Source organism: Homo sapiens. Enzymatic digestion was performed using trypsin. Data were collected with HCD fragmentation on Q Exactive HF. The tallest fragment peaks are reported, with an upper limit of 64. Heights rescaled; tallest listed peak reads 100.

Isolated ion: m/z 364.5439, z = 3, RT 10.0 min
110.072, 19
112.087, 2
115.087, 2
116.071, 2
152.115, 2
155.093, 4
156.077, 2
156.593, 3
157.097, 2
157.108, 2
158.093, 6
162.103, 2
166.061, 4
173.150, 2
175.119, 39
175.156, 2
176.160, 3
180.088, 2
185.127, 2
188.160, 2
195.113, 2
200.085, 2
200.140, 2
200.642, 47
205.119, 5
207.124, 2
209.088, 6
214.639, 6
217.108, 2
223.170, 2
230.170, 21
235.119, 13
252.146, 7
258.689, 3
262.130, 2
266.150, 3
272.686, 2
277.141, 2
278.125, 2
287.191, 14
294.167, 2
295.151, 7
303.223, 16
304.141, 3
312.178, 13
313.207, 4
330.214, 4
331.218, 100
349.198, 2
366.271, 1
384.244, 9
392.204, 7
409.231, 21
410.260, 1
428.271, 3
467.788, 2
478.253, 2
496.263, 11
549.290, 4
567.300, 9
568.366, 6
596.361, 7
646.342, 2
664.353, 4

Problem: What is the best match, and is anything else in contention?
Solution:
- [+229.1629]-TPPASPHR, confident

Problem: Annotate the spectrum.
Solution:
imm(H)	110.07
imm(R-NH3)	112.09
y2++	156.59
y1-H2O	157.11
y1-NH3	158.09
y1	175.12
PP internal	195.11
y3++	205.12
PH-CO internal	207.12
cleaved tag	230.17
PH internal	235.12
PPA internal	266.15
y2-H2O	294.17
y2-NH3	295.15
a1	303.22
y2	312.18
b1	331.22
y3-NH3	392.20
y3	409.23
b2-H2O	410.26
b2	428.27
y4-H2O	478.25
y4	496.26
y5-H2O	549.29
y5	567.30
a4	568.37
b4	596.36
y6-H2O	646.34
y6	664.35

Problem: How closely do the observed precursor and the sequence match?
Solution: Taking 364.5435 as the calculated m/z, the error equals +1.1 ppm.